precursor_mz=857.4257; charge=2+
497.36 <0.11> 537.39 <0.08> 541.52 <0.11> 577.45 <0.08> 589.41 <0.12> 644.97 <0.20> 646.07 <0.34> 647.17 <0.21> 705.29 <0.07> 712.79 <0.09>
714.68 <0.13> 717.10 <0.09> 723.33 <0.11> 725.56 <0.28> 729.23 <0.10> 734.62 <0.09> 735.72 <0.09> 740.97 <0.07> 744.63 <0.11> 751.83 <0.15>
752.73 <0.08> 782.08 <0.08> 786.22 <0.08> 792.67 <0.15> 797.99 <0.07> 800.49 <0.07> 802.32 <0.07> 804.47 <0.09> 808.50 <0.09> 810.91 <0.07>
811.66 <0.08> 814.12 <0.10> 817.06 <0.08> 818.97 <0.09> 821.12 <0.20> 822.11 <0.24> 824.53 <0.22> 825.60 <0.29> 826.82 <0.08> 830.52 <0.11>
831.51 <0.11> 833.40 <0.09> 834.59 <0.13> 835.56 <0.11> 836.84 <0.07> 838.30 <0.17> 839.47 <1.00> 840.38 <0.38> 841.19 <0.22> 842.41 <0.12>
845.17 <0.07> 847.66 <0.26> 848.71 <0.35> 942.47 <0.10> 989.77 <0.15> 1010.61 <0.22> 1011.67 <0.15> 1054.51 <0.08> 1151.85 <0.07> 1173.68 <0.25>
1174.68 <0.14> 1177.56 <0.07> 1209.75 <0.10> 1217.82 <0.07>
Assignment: AAALDVYN[Deamidated]AVSTSFQR
Reliability: 95%
Chemical formula: C75H116N20O26; Calculated monoisotopic mass: 1712.8370 Da; Error: -0.1 ppm; Share of listed intensity explained: 23%; Bonds covered: 6 of 15; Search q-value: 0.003; Protein: ATPase family AAA domain-containing protein 5 (ATAD5, Q96QE3); Protein positions: 854-869; Taxon: Homo sapiens; Observed mass: 1712.837 Da; Order not fixed by the main ion series: A2-V6, N8-A9, S11-T12, S13-R16
Annotation: 848.71 is precursor-H2O++, 725.56 is y6, 1173.68 is y10, 822.11 is y15++, 1010.61 is y9, 824.53 is y7, 1011.67 is y9 13C, 1174.68 is y10 13C, 541.52 is b6, 537.39 is y4, 802.32 is b8-NH3, 1177.56 is b12

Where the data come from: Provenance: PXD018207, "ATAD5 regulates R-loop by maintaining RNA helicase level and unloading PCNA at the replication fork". The material is from Homo sapiens. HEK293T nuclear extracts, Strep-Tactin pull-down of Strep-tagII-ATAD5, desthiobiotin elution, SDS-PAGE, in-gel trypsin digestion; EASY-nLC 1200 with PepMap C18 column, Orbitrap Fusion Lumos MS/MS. Sample details: strain: HEK293T; material: nuclear extract; treatment: bait Strep-tagII-ATAD5; extract: Strep-Tactin pull-down. Protease for the digest: trypsin. Spectra from Orbitrap Fusion Lumos, fragmentation method CID. The fragment scans are low resolution (about ±0.5 m/z).